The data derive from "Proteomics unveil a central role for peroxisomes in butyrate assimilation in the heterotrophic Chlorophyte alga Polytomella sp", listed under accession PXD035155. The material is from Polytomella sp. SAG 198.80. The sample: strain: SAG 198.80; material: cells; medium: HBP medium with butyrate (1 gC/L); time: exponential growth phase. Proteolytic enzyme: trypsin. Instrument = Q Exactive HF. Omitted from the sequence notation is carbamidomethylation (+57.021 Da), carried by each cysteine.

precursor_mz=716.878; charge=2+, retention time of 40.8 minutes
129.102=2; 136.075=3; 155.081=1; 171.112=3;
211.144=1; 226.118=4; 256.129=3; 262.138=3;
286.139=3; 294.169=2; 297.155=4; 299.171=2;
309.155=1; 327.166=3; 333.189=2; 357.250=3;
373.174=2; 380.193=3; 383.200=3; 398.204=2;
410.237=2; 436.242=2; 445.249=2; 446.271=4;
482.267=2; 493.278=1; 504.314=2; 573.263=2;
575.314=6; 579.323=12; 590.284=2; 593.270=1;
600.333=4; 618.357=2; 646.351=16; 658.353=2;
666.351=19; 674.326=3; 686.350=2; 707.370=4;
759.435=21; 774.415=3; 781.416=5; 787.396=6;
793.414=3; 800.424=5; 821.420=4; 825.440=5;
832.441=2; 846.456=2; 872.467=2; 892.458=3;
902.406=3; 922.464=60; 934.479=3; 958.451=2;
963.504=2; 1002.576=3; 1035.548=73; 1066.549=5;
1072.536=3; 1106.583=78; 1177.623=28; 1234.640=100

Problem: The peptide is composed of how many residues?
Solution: Its length is 14 residues.

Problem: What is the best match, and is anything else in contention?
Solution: TPGAALM[Dioxidation]LAELASR
Posterior probability: 90%

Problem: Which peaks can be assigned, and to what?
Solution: internal PG 155.08 | a(2) 171.11 | internal PGA 226.12 | b(3) 256.13 | internal PGAA 297.16 | a(4) 299.17 | b(4)-H2O 309.16 | b(4) 327.17 | y(3) 333.19 | b(5)-H2O 380.19 | b(5) 398.20 | internal PGAAL 410.24 | y(4) 446.27 | b(6)-H2O 493.28 | y(5) 575.31 | y(6) 646.35 | y(13)²⁺ 666.35 | y(7) 759.44 | b(8) 787.40 | y(8) 922.46 | y(9) 1035.55 | y(10) 1106.58 | y(11) 1177.62 | y(12) 1234.64